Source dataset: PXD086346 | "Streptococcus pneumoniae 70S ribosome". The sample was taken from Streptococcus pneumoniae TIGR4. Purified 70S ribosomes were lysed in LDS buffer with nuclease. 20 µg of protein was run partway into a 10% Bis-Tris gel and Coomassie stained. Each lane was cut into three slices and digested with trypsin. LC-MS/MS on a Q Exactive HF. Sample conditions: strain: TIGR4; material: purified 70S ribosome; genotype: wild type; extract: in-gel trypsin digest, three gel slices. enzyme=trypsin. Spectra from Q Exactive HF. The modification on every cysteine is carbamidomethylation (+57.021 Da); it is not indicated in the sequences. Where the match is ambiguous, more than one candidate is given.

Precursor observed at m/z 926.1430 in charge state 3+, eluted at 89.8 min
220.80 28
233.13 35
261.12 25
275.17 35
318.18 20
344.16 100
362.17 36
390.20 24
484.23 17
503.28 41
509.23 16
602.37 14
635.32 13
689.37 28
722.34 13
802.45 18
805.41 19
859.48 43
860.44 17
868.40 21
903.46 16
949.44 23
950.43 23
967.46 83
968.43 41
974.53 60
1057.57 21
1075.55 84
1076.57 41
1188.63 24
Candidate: VFAM[Oxidation]TSTNVPYTFLLTN[Deamidated]GLSVLDGAK
Confidence: 85%
Could also be: something else [15%]
Modifications: oxidation on M4 and deamidation on N17; Chemical formula: C126H198N28O40S; Calculated mass: 2775.4041 Da; Species: Streptococcus pneumoniae; Observed mass: 2775.407 Da; Residues the ladder does not order: V1-A3, M4-N8, P10-L14, S20-V21, G24-K26
Fragment assignments: 1075.55 is y11; 967.46 is b9; 974.53 is y10; 859.48 is y9; 503.28 is y5; 233.13 is int PY-CO; 275.17 is y3; 689.37 is y7; 261.12 is int PY; 390.20 is y4; 1188.63 is y12; 950.43 is b9-NH3; 949.44 is b9-H2O; 868.40 is b8; 1057.57 is y11-H2O; 318.18 is b3; 802.45 is y8